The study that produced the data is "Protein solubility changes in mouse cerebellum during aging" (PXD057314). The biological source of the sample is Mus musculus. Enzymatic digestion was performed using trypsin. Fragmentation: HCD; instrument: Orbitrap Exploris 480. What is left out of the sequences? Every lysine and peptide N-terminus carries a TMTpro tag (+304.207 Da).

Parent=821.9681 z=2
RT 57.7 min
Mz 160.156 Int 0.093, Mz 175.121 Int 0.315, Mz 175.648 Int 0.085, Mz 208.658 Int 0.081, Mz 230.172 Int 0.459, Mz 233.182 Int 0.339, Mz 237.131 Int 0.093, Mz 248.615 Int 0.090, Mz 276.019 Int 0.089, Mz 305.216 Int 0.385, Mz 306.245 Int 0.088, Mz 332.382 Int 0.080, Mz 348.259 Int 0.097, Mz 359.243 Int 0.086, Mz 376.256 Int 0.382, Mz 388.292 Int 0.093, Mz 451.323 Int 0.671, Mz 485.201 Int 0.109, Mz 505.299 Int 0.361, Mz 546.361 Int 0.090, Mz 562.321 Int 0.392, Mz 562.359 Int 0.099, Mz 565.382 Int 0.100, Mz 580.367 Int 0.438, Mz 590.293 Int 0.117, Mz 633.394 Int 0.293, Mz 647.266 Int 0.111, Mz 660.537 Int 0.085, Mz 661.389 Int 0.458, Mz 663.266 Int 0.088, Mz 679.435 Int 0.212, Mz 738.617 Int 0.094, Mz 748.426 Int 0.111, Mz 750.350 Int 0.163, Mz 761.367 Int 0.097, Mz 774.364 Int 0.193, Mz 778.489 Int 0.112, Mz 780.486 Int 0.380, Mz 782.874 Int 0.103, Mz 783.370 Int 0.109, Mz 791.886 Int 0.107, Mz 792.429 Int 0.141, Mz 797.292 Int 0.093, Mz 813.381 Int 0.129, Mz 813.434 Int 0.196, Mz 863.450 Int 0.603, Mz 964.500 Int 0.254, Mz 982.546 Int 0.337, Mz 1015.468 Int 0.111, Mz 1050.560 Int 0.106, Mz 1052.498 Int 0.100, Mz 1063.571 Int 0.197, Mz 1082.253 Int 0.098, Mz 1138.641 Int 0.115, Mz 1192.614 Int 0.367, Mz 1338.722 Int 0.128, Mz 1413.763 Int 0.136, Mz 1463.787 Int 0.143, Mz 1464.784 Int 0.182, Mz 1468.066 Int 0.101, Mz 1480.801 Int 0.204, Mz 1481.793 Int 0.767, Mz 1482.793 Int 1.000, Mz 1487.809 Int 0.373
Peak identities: 451.323 = y(1), 580.367 = y(2), 679.435 = y(3), 780.486 = y(4), 982.546 = y(6), 1138.641 = y(8), 376.256 = b(1), 505.299 = b(2), 562.321 = b(3), 661.389 = b(4), 748.426 = b(5), 863.450 = b(6), 964.500 = b(7), 1063.571 = b(8), 1192.614 = b(9), 562.359 = y(2)-H2O, 348.259 = a(1), 633.394 = a(4), 305.216 = intact tag
Matches: {"AEGVSDTVEK": "almost certain, 99%"}
Modifications: only the fixed ones
Formula: C58[13C]14H121N13[15N]4O25
Monoisotopic mass: 1641.9071 Da
Precursor mass error: +8.9 ppm
Matched intensity: 44%
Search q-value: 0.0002
From protein: Nuclear protein MDM1 (Mdm1, Q9D067)
Position in protein: 129-138
Protein's organism: Mus musculus
Residues the ladder does not order: none